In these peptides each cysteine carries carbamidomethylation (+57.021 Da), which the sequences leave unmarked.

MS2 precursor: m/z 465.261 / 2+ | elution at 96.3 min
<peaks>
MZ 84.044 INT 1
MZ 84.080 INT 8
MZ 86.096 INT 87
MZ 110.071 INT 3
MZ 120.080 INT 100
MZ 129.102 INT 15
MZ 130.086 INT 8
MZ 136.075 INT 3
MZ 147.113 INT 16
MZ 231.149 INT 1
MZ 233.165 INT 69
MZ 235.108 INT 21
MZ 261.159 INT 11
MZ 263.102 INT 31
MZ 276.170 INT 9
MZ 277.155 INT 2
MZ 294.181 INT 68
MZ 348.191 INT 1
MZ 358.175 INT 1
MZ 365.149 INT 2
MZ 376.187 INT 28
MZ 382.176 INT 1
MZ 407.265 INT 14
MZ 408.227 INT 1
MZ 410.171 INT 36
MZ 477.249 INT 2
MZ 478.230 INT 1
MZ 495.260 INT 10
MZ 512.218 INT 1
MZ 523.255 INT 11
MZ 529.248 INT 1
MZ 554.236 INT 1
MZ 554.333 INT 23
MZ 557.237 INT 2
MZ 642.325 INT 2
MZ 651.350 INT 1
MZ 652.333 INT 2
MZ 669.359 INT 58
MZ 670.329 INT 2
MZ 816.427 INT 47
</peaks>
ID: LFDFIFK
How sure: 99%
Chemical formula: C49H68N8O10
Calculated mass: 928.5058 Da
Matched intensity: 97%
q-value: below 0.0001
Taxon: Pisum sativum
Observed mass: 928.507 Da
Peak labels: 84.080 -> imm. K-NH3; 86.096 -> imm. L/I; 120.080 -> imm. F; 129.102 -> y1-H2O; 130.086 -> y1-NH3; 147.113 -> y1; 233.165 -> a2; 235.108 -> FD-CO internal; 261.159 -> b2; 263.102 -> FD internal; 276.170 -> y2-H2O; 277.155 -> y2-NH3; 294.181 -> y2; 348.191 -> a3; 358.175 -> b3-H2O; 376.187 -> b3; 407.265 -> y3; 408.227 -> FIF internal; 410.171 -> FDF internal; 495.260 -> a4; 523.255 -> b4; 554.333 -> y4; 651.350 -> y5-H2O; 652.333 -> y5-NH3; 669.359 -> y5; 816.427 -> y6

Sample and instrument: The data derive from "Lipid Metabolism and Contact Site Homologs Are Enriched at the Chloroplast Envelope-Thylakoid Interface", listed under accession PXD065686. The sample is from Lathyrus oleraceus. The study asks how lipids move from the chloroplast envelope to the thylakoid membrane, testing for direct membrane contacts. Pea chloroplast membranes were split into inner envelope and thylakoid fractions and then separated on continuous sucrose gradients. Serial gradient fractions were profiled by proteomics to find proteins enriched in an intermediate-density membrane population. Pea chloroplasts were lysed, and membranes were separated on discontinuous then continuous sucrose gradients. Fractions were TCA-precipitated, gel-loaded and digested in-gel with trypsin. Peptides were run by nano-LC-MS/MS on a CSH C18 column with an Orbitrap Eclipse and searched with Mascot. Experimental condition: material: chloroplast membrane fraction; extract: sucrose gradient membrane fraction, in-gel tryptic digest. Digestion: trypsin. The data come from Orbitrap Eclipse.